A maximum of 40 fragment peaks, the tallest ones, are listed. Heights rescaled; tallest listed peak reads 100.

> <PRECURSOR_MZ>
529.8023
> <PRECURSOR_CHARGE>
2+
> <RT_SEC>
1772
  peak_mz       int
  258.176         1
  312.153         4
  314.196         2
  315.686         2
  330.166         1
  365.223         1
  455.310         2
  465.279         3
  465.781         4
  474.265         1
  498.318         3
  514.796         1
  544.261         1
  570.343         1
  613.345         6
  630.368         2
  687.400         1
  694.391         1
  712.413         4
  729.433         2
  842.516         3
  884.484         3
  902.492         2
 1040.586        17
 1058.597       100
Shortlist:
  ESLVDAIRR - high, 99%
Modified residues: none | Molecular formula: C44H79N15O15 | Monoisotopic mass: 1057.5880 Da | Matched intensity: 84% | Backbone bonds with an ion: 6 of 8 | Source protein: Adenosylhomocysteinase (ahcY, Q9ABH0) | Location: 230-238 | Order not shown by the fragments: A6-R8
Identified fragments: y4++ = 258.176 | b3-H2O+ = 312.153 | y2-NH3+ = 314.196 | y5++ = 315.686 | b3+ = 330.166 | y6++ = 365.223 | y8++ = 465.279 | y8++ isotope = 465.781 | y4-NH3+ = 498.318 | b5+ = 544.261 | y5-NH3+ = 613.345 | y5+ = 630.368 | y6-NH3+ = 712.413 | y6+ = 729.433 | y7+ = 842.516 | b8+ = 884.484 | parent+ = 1058.597

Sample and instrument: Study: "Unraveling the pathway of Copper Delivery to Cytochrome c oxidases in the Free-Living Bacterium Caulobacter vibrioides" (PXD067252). Sampled organism(s): Caulobacter vibrioides NA1000. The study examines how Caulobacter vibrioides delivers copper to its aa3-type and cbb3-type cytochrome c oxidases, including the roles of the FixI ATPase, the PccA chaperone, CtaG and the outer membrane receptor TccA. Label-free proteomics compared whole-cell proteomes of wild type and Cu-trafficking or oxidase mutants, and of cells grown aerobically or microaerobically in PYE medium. Recorded for this sample: strain: NA1000; material: whole cells. The digestion used trypsin. Mass spectrometer used: timsTOF Pro.